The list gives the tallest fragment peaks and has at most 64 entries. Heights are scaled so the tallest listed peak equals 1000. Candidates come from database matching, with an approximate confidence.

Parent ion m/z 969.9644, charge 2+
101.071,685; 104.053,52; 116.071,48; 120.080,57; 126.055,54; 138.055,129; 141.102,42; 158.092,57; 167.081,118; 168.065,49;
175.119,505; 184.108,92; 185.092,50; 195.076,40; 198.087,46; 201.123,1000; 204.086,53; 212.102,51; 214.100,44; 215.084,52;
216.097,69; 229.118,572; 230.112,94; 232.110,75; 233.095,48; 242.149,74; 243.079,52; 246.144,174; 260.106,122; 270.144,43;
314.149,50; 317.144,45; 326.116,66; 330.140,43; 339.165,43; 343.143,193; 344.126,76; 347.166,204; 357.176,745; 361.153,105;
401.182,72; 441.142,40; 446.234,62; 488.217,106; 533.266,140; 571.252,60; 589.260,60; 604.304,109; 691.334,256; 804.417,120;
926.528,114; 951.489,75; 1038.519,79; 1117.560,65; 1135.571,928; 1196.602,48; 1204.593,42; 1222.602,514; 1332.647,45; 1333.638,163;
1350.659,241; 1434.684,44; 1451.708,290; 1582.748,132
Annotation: Imm-Q (101.071) | Imm-M (104.053) | Imm-F (120.080) | y1-17 (158.092) | internal-SP-18 (167.081) | y1 (175.119) | internal-SP (185.092) | internal-QS-18 (198.087) | a2 (201.123) | internal-TQ-18 (212.102) | internal-MT-18 (215.084) | internal-QS (216.097) | b2 (229.118) | internal-TQ (230.112) | internal-QM-28 (232.110) | internal-MT (233.095) | internal-IQ (242.149) | internal-QM (260.106) | internal-TQS (317.144) | y3-17 (330.140) | b3-18 (339.165) | internal-QMT-18 (343.143) | y3 (347.166) | b3 (357.176) | internal-QMT (361.153) | y4 (446.234) | b4 (488.217) | y5 (533.266) | b5-18 (571.252) | b5 (589.260) | y6 (604.304) | y7 (691.334) | y8 (804.417) | y9 (951.489) | y10 (1038.519) | y11-18 (1117.560) | y11 (1135.571) | y12-18 (1204.593) | y12 (1222.602) | y13-18 (1332.647) | y13-17 (1333.638) | y13 (1350.659) | y14-17 (1434.684) | y14 (1451.708) | y15 (1582.748)
ID: DIQMTQSPSFLSASVGDR
ID confidence: 0.99
Chemical formula: C81H131N23O30S; Calculated mass: 1937.9153 Da; Error: -0.5 ppm; Cleavages seen: 15 of 17; Neutral mass: 1937.914 Da; Cleavage: one end was not made by the enzyme

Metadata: The sample analysed here came from Rattus norvegicus. Recorded for this sample: method: nanoLC-MS/MS, data-dependent acquisition, label-free. Digestion of the proteins employed trypsin.